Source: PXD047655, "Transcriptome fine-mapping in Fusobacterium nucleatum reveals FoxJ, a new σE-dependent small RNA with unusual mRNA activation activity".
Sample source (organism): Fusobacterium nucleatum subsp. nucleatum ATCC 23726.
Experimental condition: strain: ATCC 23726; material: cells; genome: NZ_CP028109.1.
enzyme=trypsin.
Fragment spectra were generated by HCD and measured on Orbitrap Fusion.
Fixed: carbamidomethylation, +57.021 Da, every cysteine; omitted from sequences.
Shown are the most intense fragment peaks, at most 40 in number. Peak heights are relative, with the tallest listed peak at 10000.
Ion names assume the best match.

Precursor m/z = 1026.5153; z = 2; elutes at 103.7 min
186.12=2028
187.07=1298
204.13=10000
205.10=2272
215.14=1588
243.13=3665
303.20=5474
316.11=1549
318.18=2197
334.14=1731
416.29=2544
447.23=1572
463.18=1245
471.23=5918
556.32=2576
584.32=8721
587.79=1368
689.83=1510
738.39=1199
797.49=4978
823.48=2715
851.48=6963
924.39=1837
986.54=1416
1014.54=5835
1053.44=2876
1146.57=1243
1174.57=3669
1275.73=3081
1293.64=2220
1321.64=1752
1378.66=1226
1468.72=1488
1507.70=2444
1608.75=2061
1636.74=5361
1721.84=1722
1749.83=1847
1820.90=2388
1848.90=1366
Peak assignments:
204.13: y2
303.20: y3
416.29: y4
1468.72: y13
471.23: b4
584.32: b5
738.39: b7
851.48: b8
1014.54: b9
1174.57: b10
587.79: b10(2+)
1321.64: b11
1378.66: b12
689.83: b12(2+)
1507.70: b13
1636.74: b14
1749.83: b15
1848.90: b16
186.12: y2-18
556.32: a5
823.48: a8
986.54: a9
1146.57: a10
1293.64: a11
1608.75: a14
1721.84: a15
1820.90: a16
187.07: int(GE)
205.10: int(FG)
215.14: int(EL-28)
243.13: int(EL)
316.11: int(GEE)
334.14: int(FGE)
463.18: int(FGEE)
Best hit: EANRIPGIYCFGEELVGK (prob. 0.95)
PTMs: only the fixed ones
Molecular formula: C91H142N24O28S
Calculated mass: 2051.0146 Da
Error: +0.7 ppm
Matched intensity: 86%
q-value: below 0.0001
Observed mass: 2051.016 Da
Order not shown by the fragments: E1-R4, P6-G7, G17-K18